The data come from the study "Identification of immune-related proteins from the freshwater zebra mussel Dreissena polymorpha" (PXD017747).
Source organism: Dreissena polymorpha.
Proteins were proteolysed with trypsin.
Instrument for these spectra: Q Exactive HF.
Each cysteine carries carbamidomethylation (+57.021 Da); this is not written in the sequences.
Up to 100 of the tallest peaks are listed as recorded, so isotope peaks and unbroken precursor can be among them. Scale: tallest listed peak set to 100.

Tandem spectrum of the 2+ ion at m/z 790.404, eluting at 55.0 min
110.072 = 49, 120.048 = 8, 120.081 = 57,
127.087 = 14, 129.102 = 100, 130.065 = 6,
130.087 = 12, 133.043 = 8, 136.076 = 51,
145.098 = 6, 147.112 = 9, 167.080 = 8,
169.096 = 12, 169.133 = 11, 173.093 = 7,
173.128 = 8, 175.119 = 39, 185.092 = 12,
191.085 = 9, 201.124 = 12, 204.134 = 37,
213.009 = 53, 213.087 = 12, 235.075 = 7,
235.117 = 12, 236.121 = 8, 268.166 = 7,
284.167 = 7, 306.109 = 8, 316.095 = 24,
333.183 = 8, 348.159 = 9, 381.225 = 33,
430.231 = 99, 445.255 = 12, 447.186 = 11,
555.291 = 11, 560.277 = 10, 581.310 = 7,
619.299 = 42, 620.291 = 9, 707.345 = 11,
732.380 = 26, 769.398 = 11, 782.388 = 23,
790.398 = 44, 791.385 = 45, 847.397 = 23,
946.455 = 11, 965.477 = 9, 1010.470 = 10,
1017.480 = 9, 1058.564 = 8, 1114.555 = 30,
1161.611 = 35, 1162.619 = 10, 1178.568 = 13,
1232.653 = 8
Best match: ISM[Oxidation]APVSSTFIPEGK [0.99]
PTMs: oxidation on M3; Intensity explained: 35%; Backbone bonds with an ion: 6 of 14; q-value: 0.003; Species: Dreissena polymorpha; Measured neutral mass: 1578.793 Da
Peak identities:
* 120.081 = F immonium
* 129.102 = y1-H2O
* 130.087 = y1-NH3
* 147.112 = y1
* 173.128 = a2
* 201.124 = b2
* 204.134 = y2
* 268.166 = int. APV
* 306.109 = int. SM[Oxidation]A
* 348.159 = b3
* 430.231 = y4
* 581.310 = y11 2+
* 1161.611 = y11
* 1162.619 = y11 isotope
* 1232.653 = y12